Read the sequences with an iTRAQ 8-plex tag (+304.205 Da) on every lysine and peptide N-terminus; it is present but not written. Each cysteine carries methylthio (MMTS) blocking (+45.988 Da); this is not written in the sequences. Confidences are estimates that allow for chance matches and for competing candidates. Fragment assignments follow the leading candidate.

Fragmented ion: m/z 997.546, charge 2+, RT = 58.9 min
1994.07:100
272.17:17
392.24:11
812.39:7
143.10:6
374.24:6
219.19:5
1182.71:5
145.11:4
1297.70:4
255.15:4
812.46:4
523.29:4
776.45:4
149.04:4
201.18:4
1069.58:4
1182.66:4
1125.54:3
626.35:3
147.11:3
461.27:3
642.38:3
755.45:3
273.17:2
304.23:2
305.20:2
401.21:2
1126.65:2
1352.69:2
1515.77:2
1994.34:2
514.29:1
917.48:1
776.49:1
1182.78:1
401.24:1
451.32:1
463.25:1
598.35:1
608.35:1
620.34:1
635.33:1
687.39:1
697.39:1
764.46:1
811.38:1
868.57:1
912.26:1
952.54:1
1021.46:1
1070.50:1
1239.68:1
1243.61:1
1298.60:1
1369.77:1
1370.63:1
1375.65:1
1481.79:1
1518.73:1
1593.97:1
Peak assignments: y2 = 272.17; y3 = 401.21; y4 = 514.29; y6 = 755.45; y11 = 1297.70; b1 = 392.24; b3 = 626.35; b4 = 697.39; b5 = 812.39; y2-NH3 = 255.15; b2-H2O = 461.27; a3 = 598.35; prec = 1994.07
Match: SSFADISNLLQIEPR, 0.99
PTMs: only the fixed ones
Calculated mass: 1993.0787 Da
Share of listed intensity explained: 58%
Residues whose order the peaks leave open: S2-F3, I6-L9, L10-Q11, P14-R15

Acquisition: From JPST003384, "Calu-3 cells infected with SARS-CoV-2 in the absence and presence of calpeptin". The sample analysed here came from Homo sapiens. The sample: strain: Calu-3; material: cells. The proteins were cleaved with trypsin. Source instrument: TripleTOF 5600.